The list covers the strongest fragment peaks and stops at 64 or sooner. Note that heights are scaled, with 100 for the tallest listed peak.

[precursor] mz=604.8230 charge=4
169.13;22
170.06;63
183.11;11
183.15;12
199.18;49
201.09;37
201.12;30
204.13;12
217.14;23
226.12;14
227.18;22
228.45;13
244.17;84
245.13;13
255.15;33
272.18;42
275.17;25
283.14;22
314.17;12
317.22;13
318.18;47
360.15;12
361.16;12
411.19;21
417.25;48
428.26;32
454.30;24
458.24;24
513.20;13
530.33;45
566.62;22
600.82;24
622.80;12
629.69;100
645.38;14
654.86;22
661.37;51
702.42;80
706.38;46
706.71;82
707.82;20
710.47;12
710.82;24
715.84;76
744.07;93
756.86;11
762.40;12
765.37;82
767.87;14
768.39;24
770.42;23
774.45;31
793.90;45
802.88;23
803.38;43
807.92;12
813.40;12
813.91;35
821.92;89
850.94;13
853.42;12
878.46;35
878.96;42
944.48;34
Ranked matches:
  WIDDVRTERGSDVIIMLVGNK 99%
Elemental formula: C105H174N30O33S | Precursor error: +2.0 ppm | Matched intensity: 45% | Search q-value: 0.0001 | Measured neutral mass: 2415.263 Da | Order taken from the database: V5-D12, G19-K21
Interpreted peaks: 629.69: y17^3; 744.07: y20^3; 821.92: b14^2; 706.71: y19^3 13C; 765.37: b13^2; 715.84: b12^2; 661.37: y6; 417.25: y4; 318.18: y3; 706.38: y19^3; 530.33: y5; 272.18: a2; 878.96: b15^2 13C; 878.46: b15^2; 774.45: y7; 807.92: y15-NH3^2; 813.40: b14-NH3^2; 756.86: b13-NH3^2

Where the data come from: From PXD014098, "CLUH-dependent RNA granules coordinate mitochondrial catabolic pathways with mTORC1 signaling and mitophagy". Organism of origin: Mus musculus. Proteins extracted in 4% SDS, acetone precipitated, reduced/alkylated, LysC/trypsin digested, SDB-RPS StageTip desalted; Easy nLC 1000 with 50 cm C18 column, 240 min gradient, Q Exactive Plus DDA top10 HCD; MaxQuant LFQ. Sample details: material: primary hepatocytes; genotype: liver-specific Cluh knockout. Digestion was done with trypsin. Acquired with HCD fragmentation.